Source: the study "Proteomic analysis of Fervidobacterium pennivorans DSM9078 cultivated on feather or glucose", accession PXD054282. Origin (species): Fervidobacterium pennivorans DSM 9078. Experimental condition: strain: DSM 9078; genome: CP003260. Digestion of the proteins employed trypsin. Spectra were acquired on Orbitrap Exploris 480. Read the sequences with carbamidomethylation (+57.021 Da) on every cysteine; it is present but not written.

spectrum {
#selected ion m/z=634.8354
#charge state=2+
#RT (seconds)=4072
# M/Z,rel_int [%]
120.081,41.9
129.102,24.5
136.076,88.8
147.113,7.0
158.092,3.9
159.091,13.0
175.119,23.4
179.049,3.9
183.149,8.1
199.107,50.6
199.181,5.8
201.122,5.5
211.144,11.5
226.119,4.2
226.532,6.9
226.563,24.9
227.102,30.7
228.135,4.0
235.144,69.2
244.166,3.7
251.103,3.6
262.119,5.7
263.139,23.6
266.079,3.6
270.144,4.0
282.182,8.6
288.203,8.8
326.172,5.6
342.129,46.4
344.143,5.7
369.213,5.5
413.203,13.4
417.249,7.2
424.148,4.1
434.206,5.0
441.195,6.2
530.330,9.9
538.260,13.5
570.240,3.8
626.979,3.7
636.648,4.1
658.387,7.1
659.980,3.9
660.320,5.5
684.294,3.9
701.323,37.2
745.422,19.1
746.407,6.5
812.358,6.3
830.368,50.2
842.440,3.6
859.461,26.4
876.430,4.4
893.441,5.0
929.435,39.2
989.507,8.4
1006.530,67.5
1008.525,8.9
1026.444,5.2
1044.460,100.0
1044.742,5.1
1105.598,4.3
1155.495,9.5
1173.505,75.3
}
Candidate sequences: {"YVFNSQIERL": "99%"}
PTMs: none | Chemical formula: C58H89N15O17 | Calculated mass: 1267.6561 Da | Mass error: +0.1 ppm | Matched intensity: 34% | Protein: Diguanylate cyclase (GGDEF) domain-containing protein (Ferpe_0273, H9UA71) | Protein positions: 354-363 | Protein's organism: Fervidobacterium pennivorans | Specificity: one end was not made by the enzyme | Residues the ladder does not order: R9-L10
Peak assignments: 288.203: y2; 417.249: y3; 530.330: y4; 658.387: y5; 745.422: y6; 859.461: y7; 1006.530: y8; 1105.598: y9; 263.139: b2; 842.440: y7-NH3; 989.507: y8-NH3; 235.144: a2; 120.081: Imm-F; 136.076: Imm-Y